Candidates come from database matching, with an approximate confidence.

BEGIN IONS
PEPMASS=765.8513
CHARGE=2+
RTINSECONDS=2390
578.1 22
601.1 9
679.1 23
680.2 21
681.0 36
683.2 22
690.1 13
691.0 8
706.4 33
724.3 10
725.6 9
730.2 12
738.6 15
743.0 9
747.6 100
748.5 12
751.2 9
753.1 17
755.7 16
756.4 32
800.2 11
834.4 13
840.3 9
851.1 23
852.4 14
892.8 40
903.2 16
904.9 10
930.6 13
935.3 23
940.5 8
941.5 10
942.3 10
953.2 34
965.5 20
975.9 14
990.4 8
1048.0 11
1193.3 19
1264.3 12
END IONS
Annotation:
- y6, 680.2
- y7, 751.2
- y8, 852.4
- y9, 953.2
- b5, 578.1
- b6, 679.1
- b8, 851.1
- b11, 1193.3
- b12, 1264.3
- y9-H2O, 935.3
- precursor-H2O²⁺, 756.4
Possible identities: {"YDDALTTADNIATF": "85%"}
Explained intensity: 31% | From protein: Glutamine synthetase (glnA, Q9HNI2) | Peptide ends: one end was not made by the enzyme | Stretches of unproven order: Y1-L5, D9-I11, T13-F14

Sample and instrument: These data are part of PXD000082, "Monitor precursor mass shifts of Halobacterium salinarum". The study's record names Halobacterium salinarum and Homo sapiens. Sample details: strain: NRC-1; material: gas vesicle-depleted cell lysate; medium: complex Halobacterium medium with trace metals (CM+). Cleavage enzyme: trypsin. Fragment spectra were generated by CID and measured on LTQ Orbitrap. Fragment m/z values are accurate only to about 0.5.